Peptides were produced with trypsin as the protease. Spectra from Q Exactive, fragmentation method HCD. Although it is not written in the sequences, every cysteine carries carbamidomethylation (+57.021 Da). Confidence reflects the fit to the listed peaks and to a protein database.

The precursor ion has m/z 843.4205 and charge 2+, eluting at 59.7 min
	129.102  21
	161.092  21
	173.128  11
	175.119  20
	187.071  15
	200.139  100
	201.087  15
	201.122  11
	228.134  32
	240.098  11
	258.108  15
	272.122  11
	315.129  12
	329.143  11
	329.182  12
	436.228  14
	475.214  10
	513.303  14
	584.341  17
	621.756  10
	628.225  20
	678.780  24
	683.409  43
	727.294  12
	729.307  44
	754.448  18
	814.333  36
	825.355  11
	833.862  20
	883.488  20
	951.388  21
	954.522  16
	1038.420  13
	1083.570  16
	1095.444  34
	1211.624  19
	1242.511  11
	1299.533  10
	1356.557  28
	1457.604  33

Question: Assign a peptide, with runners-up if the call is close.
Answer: AKLEAAVAEAEQQGEAA (prob. 99%)

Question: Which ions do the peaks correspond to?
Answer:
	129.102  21 unknown
	161.092  21 y2
	173.128  11 unknown
	175.119  20 unknown
	187.071  15 unknown
	200.139  100 b2
	201.087  15 unknown
	201.122  11 unknown
	228.134  32 unknown
	240.098  11 int GEA-H2O
	258.108  15 int GEA
	272.122  11 y3-H2O
	315.129  12 int QGE
	329.143  11 y4-H2O
	329.182  12 unknown
	436.228  14 unknown
	475.214  10 y5
	513.303  14 b5
	584.341  17 b6
	621.756  10 unknown
	628.225  20 unknown
	678.780  24 unknown
	683.409  43 b7
	727.294  12 unknown
	729.307  44 unknown
	754.448  18 b8
	814.333  36 unknown
	825.355  11 unknown
	833.862  20 unknown
	883.488  20 b9
	951.388  21 unknown
	954.522  16 b10
	1038.420  13 unknown
	1083.570  16 b11
	1095.444  34 unknown
	1211.624  19 b12
	1242.511  11 unknown
	1299.533  10 unknown
	1356.557  28 unknown
	1457.604  33 unknown

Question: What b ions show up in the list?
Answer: b2, b5, b6, b7, b8, b9, b10, b11 and b12.

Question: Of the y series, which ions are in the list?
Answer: y2 and y5.

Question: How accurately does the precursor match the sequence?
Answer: The error is -0.2 ppm, given a calculated m/z of 843.4207.

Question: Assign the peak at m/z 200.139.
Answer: m/z 200.139 is due to b2, that is, the first 2 residues (AK), charge 1+.